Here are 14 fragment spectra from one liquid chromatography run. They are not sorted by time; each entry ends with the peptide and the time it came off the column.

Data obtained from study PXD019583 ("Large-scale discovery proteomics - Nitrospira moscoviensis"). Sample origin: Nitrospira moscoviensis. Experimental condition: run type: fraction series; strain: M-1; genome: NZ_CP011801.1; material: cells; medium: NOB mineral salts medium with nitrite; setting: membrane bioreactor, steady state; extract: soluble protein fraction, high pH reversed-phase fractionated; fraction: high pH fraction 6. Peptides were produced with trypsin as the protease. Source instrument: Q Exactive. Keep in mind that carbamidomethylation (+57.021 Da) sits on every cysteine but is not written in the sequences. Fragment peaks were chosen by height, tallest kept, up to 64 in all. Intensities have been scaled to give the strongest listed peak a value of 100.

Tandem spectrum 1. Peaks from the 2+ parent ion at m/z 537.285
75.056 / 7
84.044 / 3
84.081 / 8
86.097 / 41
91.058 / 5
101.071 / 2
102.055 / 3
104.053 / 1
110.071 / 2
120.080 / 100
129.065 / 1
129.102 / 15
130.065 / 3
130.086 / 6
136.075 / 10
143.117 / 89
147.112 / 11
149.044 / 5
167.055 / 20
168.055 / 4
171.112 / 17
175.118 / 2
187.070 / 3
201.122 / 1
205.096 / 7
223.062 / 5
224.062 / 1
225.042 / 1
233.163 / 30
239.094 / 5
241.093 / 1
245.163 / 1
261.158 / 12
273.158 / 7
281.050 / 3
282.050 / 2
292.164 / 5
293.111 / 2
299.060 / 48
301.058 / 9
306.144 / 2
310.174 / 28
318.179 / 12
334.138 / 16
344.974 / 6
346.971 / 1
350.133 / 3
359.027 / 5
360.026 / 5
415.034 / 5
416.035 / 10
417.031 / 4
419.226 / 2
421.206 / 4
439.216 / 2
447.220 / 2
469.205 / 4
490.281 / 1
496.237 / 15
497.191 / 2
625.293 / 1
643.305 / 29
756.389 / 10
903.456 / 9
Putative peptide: GIFLFGEYK
Confidence: 0.99
Other contenders: -
What each peak is: 84.044 [immonium E-H2O], 84.081 [immonium K-NH3], 86.097 [immonium L/I], 102.055 [immonium E], 120.080 [immonium F], 129.102 [y1-H2O], 130.086 [y1-NH3], 136.075 [immonium Y], 143.117 [a2], 147.112 [y1], 171.112 [b2], 187.070 [GE internal], 205.096 [FG internal], 233.163 [IF-CO internal], 261.158 [IF internal], 292.164 [y2-H2O], 293.111 [EY internal], 310.174 [y2], 318.179 [b3], 334.138 [FGE internal], 350.133 [GEY internal], 421.206 [y3-H2O], 439.216 [y3], 447.220 [LFGE internal], 496.237 [y4], 625.293 [y5-H2O], 643.305 [y5], 756.389 [y6], 903.456 [y7]
tR = 75.5 min

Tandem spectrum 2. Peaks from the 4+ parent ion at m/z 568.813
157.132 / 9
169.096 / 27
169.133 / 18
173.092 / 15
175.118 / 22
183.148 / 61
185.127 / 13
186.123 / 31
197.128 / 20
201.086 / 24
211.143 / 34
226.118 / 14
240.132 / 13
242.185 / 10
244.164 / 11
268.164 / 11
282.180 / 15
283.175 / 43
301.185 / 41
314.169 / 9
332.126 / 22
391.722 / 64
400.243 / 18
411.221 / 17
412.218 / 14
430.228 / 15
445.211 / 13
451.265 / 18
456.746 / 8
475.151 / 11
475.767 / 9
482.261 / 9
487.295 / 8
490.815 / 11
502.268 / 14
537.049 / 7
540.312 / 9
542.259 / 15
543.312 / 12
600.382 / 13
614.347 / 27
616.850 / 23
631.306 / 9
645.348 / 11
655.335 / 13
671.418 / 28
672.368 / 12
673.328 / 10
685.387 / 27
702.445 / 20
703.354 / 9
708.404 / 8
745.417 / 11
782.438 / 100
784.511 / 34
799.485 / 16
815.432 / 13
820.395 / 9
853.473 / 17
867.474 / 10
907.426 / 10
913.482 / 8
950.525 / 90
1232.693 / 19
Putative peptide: AGPLAEMLKEPGKPAPAALEGPK
Confidence: 0.99
Other contenders: -
What each peak is: 157.132 [LA-CO internal], 169.096 [PA internal], 173.092 [AE-CO internal], 183.148 [PL-CO internal], 185.127 [LA internal], 186.123 [GK internal], 201.086 [AE internal], 211.143 [PL internal], 226.118 [b3], 240.132 [APA internal], 242.185 [LK internal], 244.164 [y2], 268.164 [GPL internal], 282.180 [PLA internal], 283.175 [y3-H2O], 301.185 [y3], 314.169 [LAE internal], 332.126 [AEM internal], 391.722 [y8^2], 411.221 [PLAE internal], 412.218 [y4-H2O], 430.228 [y4], 445.211 [LAEM internal], 451.265 [PGKPA internal], 475.767 [y10^2], 482.261 [PAALE internal], 502.268 [EMLK internal], 542.259 [PLAEM internal], 543.312 [y5], 614.347 [y6], 616.850 [y13^2], 645.348 [y19^3], 672.368 [y14-H2O^2], 685.387 [y7], 745.417 [y15^2], 782.438 [y8], 853.473 [y9], 867.474 [y17^2], 950.525 [y10], 1232.693 [y13]
tR = 58.8 min

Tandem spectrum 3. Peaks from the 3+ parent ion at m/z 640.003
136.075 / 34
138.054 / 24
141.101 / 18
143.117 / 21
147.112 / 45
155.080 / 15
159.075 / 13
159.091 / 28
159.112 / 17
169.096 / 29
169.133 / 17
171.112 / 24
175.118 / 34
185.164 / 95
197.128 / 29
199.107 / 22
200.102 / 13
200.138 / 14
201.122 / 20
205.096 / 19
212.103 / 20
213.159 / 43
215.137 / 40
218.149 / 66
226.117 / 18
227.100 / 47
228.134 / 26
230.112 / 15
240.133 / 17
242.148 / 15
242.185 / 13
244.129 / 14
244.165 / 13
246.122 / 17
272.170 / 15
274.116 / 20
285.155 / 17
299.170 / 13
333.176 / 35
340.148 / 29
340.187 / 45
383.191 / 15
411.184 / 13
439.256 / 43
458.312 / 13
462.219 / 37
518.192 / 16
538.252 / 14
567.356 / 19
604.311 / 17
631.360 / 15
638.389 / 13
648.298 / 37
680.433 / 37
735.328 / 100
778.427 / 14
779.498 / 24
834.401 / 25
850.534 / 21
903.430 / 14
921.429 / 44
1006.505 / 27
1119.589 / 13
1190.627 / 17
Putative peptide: VLKPELVAM(ox)SVSWEDAK
Confidence: 0.99
Other contenders: -
What each peak is: 143.117 [VA-CO internal], 147.112 [y1], 159.091 [immonium W], 171.112 [VA internal], 185.164 [a2], 199.107 [PE-CO internal], 200.138 [y2-H2O], 201.122 [y2-NH3], 213.159 [b2], 218.149 [y2], 227.100 [PE internal], 242.185 [LK internal], 246.122 [SW-CO internal], 274.116 [SW internal], 333.176 [y3], 340.187 [PEL internal], 439.256 [PELV internal], 462.219 [y4], 567.356 [b5], 648.298 [y5], 680.433 [b6], 735.328 [y6], 779.498 [b7], 834.401 [y7], 850.534 [b8], 903.430 [y8-H2O], 921.429 [y8]
tR = 63.3 min

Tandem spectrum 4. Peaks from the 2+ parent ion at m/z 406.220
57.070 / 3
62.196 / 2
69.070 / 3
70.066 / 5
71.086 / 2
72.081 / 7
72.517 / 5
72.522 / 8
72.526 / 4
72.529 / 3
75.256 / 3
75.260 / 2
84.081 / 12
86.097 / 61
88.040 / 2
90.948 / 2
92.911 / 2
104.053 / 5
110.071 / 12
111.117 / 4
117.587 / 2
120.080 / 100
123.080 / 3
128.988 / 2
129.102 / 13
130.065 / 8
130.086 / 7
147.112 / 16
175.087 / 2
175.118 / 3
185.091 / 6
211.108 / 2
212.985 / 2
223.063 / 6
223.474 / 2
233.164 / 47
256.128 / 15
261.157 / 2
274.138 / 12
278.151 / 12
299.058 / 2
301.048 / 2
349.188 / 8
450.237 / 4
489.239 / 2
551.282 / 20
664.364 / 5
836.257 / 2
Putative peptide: FITTAMK
Confidence: 0.99
Other contenders: -
What each peak is: 84.081 [immonium K-NH3], 86.097 [immonium L/I], 104.053 [immonium M], 120.080 [immonium F], 129.102 [y1-H2O], 130.086 [y1-NH3], 147.112 [y1], 233.164 [a2], 256.128 [TTA-H2O internal], 261.157 [b2], 274.138 [TTA internal], 278.151 [y2], 349.188 [y3], 450.237 [y4], 551.282 [y5], 664.364 [y6]
tR = 26.0 min

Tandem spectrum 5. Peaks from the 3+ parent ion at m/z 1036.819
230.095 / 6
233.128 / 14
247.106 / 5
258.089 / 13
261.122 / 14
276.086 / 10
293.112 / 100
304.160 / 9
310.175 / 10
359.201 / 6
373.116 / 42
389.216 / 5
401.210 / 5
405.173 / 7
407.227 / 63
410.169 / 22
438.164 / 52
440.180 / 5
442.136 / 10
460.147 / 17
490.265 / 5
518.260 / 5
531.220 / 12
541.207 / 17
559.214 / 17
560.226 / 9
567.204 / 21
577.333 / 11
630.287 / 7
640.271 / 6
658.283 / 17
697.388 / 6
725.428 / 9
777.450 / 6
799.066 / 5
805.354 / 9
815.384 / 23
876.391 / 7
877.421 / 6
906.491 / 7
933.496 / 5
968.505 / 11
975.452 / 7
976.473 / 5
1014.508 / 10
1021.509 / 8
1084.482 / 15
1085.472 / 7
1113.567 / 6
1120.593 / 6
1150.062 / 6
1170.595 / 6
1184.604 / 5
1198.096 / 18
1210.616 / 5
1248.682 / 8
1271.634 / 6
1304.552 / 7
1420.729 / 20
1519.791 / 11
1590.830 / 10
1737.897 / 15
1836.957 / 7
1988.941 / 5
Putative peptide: (pyro)-QYYEFPCDSVVFAVGDKVDETVGLPYK
Confidence: 0.99
Other contenders: -
What each peak is: 247.106 [a2], 310.175 [y2], 373.116 [PCD internal], 389.216 [y3-H2O], 407.227 [y3], 410.169 [a3], 438.164 [b3], 440.180 [YEF internal], 460.147 [PCDS internal], 559.214 [PCDSV internal], 567.204 [b4], 577.333 [y5], 658.283 [PCDSVV internal], 777.450 [y7], 906.491 [y8], 1021.509 [y9], 1120.593 [y10], 1198.096 [y22^2], 1248.682 [y11], 1271.634 [y23^2], 1420.729 [y13], 1519.791 [y14], 1590.830 [y15], 1737.897 [y16], 1836.957 [y17]
tR = 103.9 min

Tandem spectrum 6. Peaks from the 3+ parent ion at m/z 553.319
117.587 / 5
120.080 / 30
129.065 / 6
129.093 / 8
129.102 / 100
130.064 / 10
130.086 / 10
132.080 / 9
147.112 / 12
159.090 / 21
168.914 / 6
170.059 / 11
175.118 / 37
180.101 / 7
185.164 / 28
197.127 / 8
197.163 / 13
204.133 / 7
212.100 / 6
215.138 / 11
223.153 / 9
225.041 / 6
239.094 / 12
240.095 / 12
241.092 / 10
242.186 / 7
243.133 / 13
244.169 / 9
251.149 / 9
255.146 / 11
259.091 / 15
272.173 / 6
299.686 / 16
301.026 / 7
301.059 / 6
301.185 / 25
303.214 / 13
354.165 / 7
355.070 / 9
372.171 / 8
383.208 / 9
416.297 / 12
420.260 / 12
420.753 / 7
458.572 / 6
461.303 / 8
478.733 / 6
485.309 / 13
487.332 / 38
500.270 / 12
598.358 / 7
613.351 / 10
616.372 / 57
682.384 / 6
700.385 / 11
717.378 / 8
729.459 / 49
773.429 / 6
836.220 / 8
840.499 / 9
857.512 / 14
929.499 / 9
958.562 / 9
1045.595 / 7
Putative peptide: KIEELSTQLEALKR
Confidence: 0.99
Other contenders: -
What each peak is: 175.118 [y1], 242.186 [b2], 244.169 [y4^2], 299.686 [y5-H2O^2], 303.214 [y2], 416.297 [y3], 420.260 [y7-H2O^2], 420.753 [y7-NH3^2], 487.332 [y4], 500.270 [b4], 598.358 [y5-H2O], 613.351 [b5], 616.372 [y5], 700.385 [b6], 729.459 [y6], 840.499 [y7-NH3], 857.512 [y7], 929.499 [b8], 958.562 [y8], 1045.595 [y9]
tR = 47.6 min

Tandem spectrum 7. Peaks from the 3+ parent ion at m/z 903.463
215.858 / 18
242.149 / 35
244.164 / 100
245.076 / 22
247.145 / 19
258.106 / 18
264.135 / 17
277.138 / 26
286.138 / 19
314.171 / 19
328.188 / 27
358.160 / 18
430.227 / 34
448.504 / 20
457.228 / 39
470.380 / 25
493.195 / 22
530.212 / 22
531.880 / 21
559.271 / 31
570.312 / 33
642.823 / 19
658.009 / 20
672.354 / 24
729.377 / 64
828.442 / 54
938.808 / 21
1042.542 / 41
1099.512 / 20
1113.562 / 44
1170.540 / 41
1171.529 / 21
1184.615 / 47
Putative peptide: LVDELGDLEDAIQLAADVVGIEGEPK
Confidence: 0.99
Other contenders: -
What each peak is: 242.149 [IQ internal], 244.164 [y2], 245.076 [DE internal], 258.106 [AAD internal], 286.138 [LGD internal], 314.171 [DVV internal], 328.188 [b3], 358.160 [DEL internal], 430.227 [y4], 457.228 [b4], 559.271 [y5], 570.312 [b5], 672.354 [y6], 729.377 [y7], 828.442 [y8], 1042.542 [y10], 1099.512 [b10], 1113.562 [y11], 1170.540 [b11], 1184.615 [y12]
tR = 108.7 min

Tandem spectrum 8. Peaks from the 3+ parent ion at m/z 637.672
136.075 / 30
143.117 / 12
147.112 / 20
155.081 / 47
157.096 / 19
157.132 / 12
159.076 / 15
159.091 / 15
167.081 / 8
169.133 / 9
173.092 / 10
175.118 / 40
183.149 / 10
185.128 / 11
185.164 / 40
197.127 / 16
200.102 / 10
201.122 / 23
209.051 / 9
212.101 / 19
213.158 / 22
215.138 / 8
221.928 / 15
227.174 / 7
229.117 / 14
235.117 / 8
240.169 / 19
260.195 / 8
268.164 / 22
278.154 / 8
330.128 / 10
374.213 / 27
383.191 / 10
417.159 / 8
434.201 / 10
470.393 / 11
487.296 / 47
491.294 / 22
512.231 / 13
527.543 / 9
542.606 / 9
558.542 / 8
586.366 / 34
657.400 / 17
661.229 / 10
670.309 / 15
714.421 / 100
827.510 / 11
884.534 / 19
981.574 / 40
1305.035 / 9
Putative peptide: ASAEELESLPGIGAVLAQR
Confidence: 0.99
Other contenders: -
What each peak is: 155.081 [PG internal], 157.132 [LA-CO internal], 159.076 [b2], 175.118 [y1], 185.128 [LA internal], 185.164 [VL-CO internal], 200.102 [AQ internal], 201.122 [SL internal], 212.101 [b3-H2O], 213.158 [VL internal], 268.164 [LPG internal], 330.128 [AEE internal], 374.213 [y3], 417.159 [SAEE internal], 487.296 [y4], 491.294 [y10^2], 586.366 [y5], 657.400 [y6], 714.421 [y7], 827.510 [y8], 884.534 [y9], 981.574 [y10]
tR = 92.5 min

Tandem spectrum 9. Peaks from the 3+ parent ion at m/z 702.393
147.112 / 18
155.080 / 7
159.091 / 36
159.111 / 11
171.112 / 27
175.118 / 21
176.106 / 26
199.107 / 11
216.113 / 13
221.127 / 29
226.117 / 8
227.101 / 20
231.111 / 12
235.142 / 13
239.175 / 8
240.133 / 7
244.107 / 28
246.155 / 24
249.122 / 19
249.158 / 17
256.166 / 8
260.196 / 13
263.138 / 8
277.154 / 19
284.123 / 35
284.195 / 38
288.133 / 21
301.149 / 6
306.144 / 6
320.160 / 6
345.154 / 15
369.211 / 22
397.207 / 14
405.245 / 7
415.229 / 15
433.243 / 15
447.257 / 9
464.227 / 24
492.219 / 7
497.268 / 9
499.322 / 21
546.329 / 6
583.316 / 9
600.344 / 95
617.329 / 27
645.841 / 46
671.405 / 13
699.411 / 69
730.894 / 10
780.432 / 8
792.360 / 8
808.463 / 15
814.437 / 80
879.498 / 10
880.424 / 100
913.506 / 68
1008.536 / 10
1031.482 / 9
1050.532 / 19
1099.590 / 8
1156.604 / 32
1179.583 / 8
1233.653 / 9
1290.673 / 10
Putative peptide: GILYVVGIGPGAEAHATPAALK
Confidence: 0.99
Other contenders: -
What each peak is: 147.112 [y1], 171.112 [b2], 226.117 [PGA internal], 240.133 [PAA internal], 256.166 [VVG internal], 260.196 [y2], 284.195 [b3], 447.257 [b4], 499.322 [y5], 546.329 [b5], 617.329 [y13^2], 645.841 [y14^2], 671.405 [y7], 730.894 [y16^2], 780.432 [y17^2], 808.463 [y8], 879.498 [y9], 1008.536 [y10], 1233.653 [y13], 1290.673 [y14]
Probable co-eluting peptide: FTGWVDVPLSQR/2 at m/z 702.87, with 175.118 [y1], 249.122 [b2], 306.144 [b3], 492.219 [b4], 600.344 [y5], 699.411 [y6], 814.437 [y7], 913.506 [y8], 1099.590 [y9], 1156.604 [y10]
tR = 71.2 min

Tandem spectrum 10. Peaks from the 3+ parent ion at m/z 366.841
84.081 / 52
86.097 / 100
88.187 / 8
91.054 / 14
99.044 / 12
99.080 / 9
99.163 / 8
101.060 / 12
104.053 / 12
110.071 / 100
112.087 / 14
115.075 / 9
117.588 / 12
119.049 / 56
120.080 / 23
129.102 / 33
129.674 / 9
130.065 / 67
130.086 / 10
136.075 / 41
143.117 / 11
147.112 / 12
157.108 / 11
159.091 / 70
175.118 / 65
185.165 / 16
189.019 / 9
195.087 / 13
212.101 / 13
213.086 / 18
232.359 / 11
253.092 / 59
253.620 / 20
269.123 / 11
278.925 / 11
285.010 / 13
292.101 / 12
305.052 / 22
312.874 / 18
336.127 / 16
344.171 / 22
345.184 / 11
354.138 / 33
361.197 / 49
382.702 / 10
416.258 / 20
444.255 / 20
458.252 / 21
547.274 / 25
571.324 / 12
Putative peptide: DHTPTWWR
Confidence: 0.99
Other contenders: -
What each peak is: 110.071 [immonium H], 112.087 [immonium R-NH3], 157.108 [y1-H2O], 159.091 [immonium W], 175.118 [y1], 253.092 [b2], 336.127 [b3-H2O], 344.171 [y2-NH3], 354.138 [b3], 361.197 [y2], 547.274 [y3]
tR = 42.1 min

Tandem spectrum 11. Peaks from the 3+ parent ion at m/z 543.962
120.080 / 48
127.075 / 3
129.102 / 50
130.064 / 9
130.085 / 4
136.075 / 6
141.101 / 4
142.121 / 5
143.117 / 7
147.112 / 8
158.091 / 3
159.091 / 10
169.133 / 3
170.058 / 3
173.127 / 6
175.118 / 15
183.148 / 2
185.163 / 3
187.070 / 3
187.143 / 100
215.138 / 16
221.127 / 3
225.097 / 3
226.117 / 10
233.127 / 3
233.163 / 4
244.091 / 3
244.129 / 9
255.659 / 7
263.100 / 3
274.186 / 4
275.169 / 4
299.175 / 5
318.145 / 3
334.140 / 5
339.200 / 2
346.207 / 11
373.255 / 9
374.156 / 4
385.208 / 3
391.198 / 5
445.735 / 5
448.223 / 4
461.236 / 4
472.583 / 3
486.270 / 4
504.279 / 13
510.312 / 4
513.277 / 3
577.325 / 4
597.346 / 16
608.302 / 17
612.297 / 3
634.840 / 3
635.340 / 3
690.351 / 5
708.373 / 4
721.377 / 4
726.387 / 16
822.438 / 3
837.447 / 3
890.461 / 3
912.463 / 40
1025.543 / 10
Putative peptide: TLFDKIWESHVVR
Confidence: 0.99
Other contenders: -
What each peak is: 120.080 [immonium F], 158.091 [y1-NH3], 159.091 [immonium W], 175.118 [y1], 187.143 [a2], 215.138 [b2], 225.097 [SH internal], 244.129 [DK internal], 255.659 [y4^2], 263.100 [FD internal], 274.186 [y2], 299.175 [y5^2], 373.255 [y3], 391.198 [FDK internal], 448.223 [y7-NH3^2], 472.583 [y11^3], 504.279 [LFDK internal], 510.312 [y4], 513.277 [y8^2], 577.325 [y9^2], 597.346 [y5], 634.840 [y10^2], 635.340 [y10^2 isotope], 708.373 [y11^2], 726.387 [y6], 912.463 [y7], 1025.543 [y8]
tR = 69.8 min

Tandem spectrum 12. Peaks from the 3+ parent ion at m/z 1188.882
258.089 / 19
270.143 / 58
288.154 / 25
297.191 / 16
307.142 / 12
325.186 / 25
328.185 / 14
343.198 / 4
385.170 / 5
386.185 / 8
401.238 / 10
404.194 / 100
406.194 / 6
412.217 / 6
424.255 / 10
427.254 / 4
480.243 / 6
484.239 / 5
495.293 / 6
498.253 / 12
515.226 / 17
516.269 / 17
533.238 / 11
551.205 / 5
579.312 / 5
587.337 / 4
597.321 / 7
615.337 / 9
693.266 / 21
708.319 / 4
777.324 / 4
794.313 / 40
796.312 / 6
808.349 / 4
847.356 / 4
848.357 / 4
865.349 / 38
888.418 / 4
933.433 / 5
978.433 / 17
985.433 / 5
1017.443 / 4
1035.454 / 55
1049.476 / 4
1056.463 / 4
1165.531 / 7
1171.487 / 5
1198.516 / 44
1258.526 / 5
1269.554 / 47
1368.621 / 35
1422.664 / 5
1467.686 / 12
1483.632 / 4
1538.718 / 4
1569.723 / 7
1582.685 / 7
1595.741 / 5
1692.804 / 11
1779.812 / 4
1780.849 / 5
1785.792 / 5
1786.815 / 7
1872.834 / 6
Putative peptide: STVLDVSDANYKEFTDSPGAVVAYGLATCEPCK
Confidence: 0.99
Other contenders: -
What each peak is: 258.089 [PC internal], 270.143 [b3-H2O], 288.154 [b3], 307.142 [y2], 325.186 [PGAV internal], 328.185 [VLD internal], 343.198 [GLAT internal], 386.185 [y3-H2O], 401.238 [b4], 404.194 [y3], 424.255 [PGAVV internal], 427.254 [VLDV internal], 495.293 [PGAVVA internal], 498.253 [b5-H2O], 515.226 [y4-H2O], 516.269 [b5], 533.238 [y4], 587.337 [a6], 597.321 [b6-H2O], 615.337 [b6], 693.266 [y5], 794.313 [y6], 865.349 [y7], 888.418 [b9], 978.433 [y8], 985.433 [b10-NH3], 1017.443 [y9-H2O], 1035.454 [y9], 1049.476 [b20^2], 1165.531 [b11], 1198.516 [y10], 1269.554 [y11], 1368.621 [y12], 1422.664 [b13], 1467.686 [y13], 1538.718 [y14], 1569.723 [b14], 1582.685 [y29^2], 1595.741 [y15], 1692.804 [y16], 1779.812 [y17], 1785.792 [b16], 1872.834 [b17]
tR = 97.4 min

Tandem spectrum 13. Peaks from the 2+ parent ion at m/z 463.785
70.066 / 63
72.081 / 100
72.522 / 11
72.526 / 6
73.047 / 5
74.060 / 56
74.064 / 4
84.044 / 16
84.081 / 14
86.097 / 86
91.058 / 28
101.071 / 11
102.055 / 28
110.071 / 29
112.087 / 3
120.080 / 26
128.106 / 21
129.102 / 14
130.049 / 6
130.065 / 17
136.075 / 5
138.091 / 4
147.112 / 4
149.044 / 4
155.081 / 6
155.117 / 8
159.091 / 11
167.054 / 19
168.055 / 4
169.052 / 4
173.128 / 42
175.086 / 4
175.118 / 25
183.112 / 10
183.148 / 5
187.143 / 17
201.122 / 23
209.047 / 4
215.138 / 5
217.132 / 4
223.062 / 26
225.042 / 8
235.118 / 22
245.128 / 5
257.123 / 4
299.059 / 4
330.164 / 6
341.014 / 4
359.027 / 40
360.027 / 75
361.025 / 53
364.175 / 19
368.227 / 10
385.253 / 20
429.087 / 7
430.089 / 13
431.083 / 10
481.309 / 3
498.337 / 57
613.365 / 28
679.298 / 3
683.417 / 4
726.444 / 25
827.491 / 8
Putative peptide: VTLDLPIR
Confidence: 0.99
Other contenders: -
What each peak is: 70.066 [immonium P], 72.081 [immonium V], 74.060 [immonium T], 86.097 [immonium L/I], 112.087 [immonium R-NH3], 173.128 [a2], 175.118 [y1], 183.112 [b2-H2O], 187.143 [TL-CO internal], 201.122 [b2], 215.138 [TL internal], 330.164 [TLD internal], 368.227 [y3-NH3], 385.253 [y3], 481.309 [y4-NH3], 498.337 [y4], 613.365 [y5], 726.444 [y6], 827.491 [y7]
tR = 57.2 min

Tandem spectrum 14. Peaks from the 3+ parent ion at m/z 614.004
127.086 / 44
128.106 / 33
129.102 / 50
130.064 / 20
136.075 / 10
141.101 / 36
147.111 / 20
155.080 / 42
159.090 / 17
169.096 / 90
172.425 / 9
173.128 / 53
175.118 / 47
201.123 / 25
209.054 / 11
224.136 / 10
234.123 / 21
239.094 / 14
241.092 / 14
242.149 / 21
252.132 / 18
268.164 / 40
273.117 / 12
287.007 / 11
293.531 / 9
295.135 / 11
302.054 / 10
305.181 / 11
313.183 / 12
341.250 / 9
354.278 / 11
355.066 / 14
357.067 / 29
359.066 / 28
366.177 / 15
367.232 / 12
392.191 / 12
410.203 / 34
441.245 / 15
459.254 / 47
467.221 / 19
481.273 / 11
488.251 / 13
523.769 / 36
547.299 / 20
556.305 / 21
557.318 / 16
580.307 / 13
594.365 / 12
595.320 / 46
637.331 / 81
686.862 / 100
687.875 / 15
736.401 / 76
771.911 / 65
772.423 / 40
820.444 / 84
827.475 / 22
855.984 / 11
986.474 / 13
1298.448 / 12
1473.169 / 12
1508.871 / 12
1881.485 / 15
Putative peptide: VTPAVVNIAVTGGGEGSRR
Confidence: 0.99
Other contenders: -
What each peak is: 173.128 [a2], 175.118 [y1], 201.123 [b2], 268.164 [PAV internal], 273.117 [TGGG internal], 313.183 [VVN internal], 367.232 [PAVV internal], 481.273 [PAVVN internal], 488.251 [y10^2], 523.769 [y11^2], 547.299 [y17^3], 580.307 [y12^2], 637.331 [y13^2], 686.862 [y14^2], 736.401 [y15^2], 771.911 [y16^2], 820.444 [y17^2]
tR = 44.9 min